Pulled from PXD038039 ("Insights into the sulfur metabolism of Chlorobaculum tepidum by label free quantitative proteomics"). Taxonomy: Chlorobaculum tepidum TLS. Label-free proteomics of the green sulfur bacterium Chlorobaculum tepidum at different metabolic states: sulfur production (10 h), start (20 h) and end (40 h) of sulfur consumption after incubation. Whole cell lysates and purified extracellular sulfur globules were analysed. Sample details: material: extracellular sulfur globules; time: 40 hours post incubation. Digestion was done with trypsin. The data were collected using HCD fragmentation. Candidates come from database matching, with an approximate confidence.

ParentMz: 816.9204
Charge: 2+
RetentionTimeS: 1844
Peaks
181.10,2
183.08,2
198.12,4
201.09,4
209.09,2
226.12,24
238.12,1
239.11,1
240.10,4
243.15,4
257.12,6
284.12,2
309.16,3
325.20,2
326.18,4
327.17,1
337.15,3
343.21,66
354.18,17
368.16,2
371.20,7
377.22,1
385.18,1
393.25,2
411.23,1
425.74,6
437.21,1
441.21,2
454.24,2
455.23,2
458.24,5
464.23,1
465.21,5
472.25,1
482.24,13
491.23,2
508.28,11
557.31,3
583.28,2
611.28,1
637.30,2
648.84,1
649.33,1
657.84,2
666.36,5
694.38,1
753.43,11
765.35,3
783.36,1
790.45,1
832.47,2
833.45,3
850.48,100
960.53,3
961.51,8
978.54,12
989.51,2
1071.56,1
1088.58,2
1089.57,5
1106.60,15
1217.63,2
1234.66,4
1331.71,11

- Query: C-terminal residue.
  Arginine (R).

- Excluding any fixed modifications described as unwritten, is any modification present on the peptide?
  No modification to report.

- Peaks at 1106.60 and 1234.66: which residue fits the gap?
  Gap: 128.06 | Match: glutamine (Q) | Residue mass: 128.06

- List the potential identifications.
    EATPQQQPPVVDPAR	99%

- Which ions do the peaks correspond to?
  b2-H2O at 183.08, PQ-CO internal at 198.12, b2 at 201.09, PQ internal at 226.12, QQ internal at 257.12, b3-H2O at 284.12, TPQ-H2O internal at 309.16, y3-H2O at 325.20, y3-NH3 at 326.18, TPQ internal at 327.17, y3 at 343.21, PQQ internal at 354.18, y7 2+ at 377.22, QQQ internal at 385.18, PPVV internal at 393.25, PVVD internal at 411.23, y8 2+ at 425.74, y4-NH3 at 441.21, TPQQ internal at 455.23, y4 at 458.24, PQQQ internal at 482.24, PPVVD internal at 508.28, y5 at 557.31, b6-H2O at 637.30, y12-NH3 2+ at 657.84, y12 2+ at 666.36, y7 at 753.43, b7-H2O at 765.35, b7 at 783.36, y8-H2O at 832.47, y8-NH3 at 833.45, y8 at 850.48, y9-H2O at 960.53, y9-NH3 at 961.51, y9 at 978.54, y10-H2O at 1088.58, y10-NH3 at 1089.57, y10 at 1106.60, y11-NH3 at 1217.63, y11 at 1234.66, y12 at 1331.71

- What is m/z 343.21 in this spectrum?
  The ion observed at m/z 343.21 is y3. It represents the last 3 residues (PAR), charge 1+.

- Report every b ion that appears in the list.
  b2 and b7.